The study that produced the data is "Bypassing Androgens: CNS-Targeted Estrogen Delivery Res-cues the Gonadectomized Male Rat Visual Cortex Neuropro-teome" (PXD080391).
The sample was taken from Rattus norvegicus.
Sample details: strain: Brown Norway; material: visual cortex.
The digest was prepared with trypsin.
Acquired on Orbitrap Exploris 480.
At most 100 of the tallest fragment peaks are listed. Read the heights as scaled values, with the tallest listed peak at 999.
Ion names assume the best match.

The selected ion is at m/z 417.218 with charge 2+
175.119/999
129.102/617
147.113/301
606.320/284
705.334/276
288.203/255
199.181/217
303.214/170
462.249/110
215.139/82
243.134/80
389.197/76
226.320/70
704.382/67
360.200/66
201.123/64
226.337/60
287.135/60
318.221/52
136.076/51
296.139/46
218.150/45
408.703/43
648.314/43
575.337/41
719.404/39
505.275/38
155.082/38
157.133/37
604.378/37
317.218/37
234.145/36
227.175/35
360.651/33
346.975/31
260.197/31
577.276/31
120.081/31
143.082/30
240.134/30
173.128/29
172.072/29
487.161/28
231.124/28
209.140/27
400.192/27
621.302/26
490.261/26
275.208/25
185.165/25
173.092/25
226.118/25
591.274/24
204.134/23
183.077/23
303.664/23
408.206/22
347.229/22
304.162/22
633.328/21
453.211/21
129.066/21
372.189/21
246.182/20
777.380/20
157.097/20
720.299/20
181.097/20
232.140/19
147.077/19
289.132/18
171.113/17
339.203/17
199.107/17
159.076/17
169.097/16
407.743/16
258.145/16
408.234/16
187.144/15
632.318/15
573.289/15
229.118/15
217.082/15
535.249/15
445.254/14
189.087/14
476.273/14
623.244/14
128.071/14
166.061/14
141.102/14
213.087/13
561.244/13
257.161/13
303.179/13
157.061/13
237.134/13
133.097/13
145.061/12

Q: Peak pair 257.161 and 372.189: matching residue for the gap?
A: Observed 115.028, residue mass 115.027, matched to aspartate (D).

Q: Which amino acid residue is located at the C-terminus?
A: The residue is arginine (R).

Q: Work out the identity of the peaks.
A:
y1 175.119
y4 462.249
y5 577.276
y6 648.314
y7 705.334
b3 257.161
b4 372.189
y2-NH3 289.132
b2-NH3 169.097
b3-NH3 240.134
precursor-NH3 2+ 408.703

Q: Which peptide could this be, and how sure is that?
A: KGADGVMR
Chance of being right: 99%

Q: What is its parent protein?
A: Clathrin coat assembly protein AP180 (Snap91, Q05140), residues 150 to 157.

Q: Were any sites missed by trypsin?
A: 1, located after K1.